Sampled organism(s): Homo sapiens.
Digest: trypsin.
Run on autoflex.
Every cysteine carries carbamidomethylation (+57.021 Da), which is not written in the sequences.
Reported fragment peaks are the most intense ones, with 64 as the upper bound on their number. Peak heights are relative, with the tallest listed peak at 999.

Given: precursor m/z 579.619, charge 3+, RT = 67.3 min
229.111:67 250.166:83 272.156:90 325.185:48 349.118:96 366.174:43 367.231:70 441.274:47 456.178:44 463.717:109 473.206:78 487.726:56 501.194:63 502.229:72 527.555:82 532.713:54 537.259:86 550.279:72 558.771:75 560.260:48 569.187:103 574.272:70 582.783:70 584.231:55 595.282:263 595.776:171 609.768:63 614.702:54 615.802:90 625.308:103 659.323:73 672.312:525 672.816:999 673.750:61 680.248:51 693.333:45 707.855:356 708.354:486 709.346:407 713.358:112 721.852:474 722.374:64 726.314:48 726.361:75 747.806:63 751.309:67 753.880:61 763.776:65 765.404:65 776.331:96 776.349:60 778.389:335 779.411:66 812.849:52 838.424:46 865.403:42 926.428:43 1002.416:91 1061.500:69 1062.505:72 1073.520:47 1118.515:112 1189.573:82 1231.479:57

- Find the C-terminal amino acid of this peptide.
  Tyrosine [Y].

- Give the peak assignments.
  441.274 -> b4, 1061.500 -> b8, 1118.515 -> b9 +G, 1189.573 -> b10 +A, 595.282 -> b10²⁺, 672.312 -> b12²⁺ +PG, 721.852 -> b13²⁺ +V, 778.389 -> b14²⁺ +I, 325.185 -> internal-APGV, 367.231 -> internal-PGVI, 1062.505 -> b8 13C

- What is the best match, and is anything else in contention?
  DLLVHWCHGAPGVIY
ID confidence: almost certain

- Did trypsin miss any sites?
  None were missed.